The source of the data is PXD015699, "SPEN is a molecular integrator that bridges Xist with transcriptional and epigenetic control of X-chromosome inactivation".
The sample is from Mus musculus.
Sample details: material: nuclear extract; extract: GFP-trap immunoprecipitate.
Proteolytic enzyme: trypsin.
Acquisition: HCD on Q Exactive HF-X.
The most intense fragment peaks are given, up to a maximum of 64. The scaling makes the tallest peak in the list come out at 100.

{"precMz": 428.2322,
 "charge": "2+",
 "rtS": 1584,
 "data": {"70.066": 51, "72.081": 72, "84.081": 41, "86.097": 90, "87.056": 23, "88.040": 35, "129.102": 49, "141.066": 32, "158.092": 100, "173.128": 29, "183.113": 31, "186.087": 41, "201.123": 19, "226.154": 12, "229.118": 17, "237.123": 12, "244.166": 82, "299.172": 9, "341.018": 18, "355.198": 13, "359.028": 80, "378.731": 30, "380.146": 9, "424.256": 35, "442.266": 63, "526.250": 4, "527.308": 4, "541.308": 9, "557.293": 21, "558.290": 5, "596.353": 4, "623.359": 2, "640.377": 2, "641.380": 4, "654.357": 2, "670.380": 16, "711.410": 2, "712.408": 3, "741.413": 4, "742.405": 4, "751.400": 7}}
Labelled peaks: 244.166 = y2 +PK; 442.266 = y4 +PT; 557.293 = y5 +D; 670.380 = y6 +L; 741.413 = y7 +A; 186.087 = b2 +NA; 299.172 = b3 +L; 129.102 = y1-H2O; 226.154 = y2-H2O; 424.256 = y4-H2O; 87.056 = a1; 158.092 = a2; 201.123 = int LD-CO; 229.118 = int LD; 70.066 = P immonium; 84.081 = K-NH3 immonium; 86.097 = L/I immonium; 88.040 = D immonium
Peptide: NALDPTPK - 0.99
Mods: none
Monoisotopic mass: 854.4498 Da
Intensity explained: 65%
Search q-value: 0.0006
Neutral mass: 854.450 Da
Stretches of unproven order: P5-T6, P7-K8